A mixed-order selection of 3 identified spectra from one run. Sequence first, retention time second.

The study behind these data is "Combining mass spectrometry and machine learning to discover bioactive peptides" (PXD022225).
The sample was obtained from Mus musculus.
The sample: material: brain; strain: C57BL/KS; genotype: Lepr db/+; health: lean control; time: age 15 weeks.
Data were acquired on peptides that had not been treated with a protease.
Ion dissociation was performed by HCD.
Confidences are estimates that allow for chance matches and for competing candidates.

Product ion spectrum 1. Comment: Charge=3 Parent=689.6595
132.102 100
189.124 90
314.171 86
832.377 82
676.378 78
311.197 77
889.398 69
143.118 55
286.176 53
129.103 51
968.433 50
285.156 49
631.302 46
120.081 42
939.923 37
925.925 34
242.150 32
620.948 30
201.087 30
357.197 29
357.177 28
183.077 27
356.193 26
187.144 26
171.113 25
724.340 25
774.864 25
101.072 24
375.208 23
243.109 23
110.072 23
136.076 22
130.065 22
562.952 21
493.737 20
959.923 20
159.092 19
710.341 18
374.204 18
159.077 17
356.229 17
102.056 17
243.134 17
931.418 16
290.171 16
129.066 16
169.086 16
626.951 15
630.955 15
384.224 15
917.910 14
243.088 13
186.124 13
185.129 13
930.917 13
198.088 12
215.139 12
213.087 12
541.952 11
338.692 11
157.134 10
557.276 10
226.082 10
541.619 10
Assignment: NDRTVERDFQWTDNTGL [almost certain, 99%]
What each peak is:
y1: 132.102
y2: 189.124
b13(2+): 832.377
b14(2+): 889.398
b16(2+): 968.433
b10(2+): 631.302
F immonium: 120.081
b15(2+): 939.923
y2-H2O: 171.113
b11(2+): 724.340
b12(2+): 774.864
Q immonium: 101.072
b8(2+): 493.737
b16-NH3(2+): 959.923
W immonium: 159.092
E immonium: 102.056
b15-NH3(2+): 931.418
y3: 290.171
b15-H2O(2+): 930.917
Elution time: 62.4 minutes

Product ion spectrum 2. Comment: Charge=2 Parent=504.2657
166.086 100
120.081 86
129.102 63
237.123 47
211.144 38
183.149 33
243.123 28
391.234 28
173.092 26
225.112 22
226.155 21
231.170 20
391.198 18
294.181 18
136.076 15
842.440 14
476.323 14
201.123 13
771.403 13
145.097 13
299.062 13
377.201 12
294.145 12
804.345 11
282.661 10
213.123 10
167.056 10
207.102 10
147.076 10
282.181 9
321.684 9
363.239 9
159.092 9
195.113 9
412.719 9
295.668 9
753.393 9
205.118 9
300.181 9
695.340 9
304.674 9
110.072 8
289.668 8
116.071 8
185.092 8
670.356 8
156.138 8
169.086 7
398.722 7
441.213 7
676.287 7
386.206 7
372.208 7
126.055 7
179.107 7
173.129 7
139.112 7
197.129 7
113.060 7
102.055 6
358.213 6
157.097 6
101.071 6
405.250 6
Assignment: PKSPPYTAF [almost certain, 99%]
What each peak is:
y1: 166.086
F immonium: 120.081
y2: 237.123
b2: 226.155
Y immonium: 136.076
b8: 842.440
b7: 771.403
b7-H2O(2+): 377.201
b8-H2O(2+): 412.719
b7-H2O: 753.393
y6: 695.340
b6: 670.356
b7(2+): 386.206
Elution time: 40.3 minutes

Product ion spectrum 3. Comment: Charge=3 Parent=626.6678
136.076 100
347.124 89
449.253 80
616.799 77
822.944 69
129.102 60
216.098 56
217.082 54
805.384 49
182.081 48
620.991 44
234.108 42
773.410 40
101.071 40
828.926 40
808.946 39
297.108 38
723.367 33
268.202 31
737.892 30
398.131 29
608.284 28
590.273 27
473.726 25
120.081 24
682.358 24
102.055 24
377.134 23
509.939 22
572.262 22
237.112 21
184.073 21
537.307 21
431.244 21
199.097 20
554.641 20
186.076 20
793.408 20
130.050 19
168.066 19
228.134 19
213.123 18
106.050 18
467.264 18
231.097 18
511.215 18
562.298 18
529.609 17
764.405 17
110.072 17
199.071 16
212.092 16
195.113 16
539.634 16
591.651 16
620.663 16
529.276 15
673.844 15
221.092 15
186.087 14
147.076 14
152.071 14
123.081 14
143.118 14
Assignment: (+42.01)-SRIYQDSALRNKAVQS [almost certain, 99%]
What each peak is:
Y immonium: 136.076
b14(2+): 822.944
y2-H2O: 216.098
y2-NH3: 217.082
b6: 805.384
precursor-NH3(3+): 620.991
y2: 234.108
b13(2+): 773.410
Q immonium: 101.071
b12(2+): 737.892
a1: 102.055
y10(2+): 537.307
b1: 130.050
y1: 106.050
b4: 562.298
b13-H2O(2+): 764.405
precursor-H2O(3+): 620.663
b11(2+): 673.844
Elution time: 36.6 minutes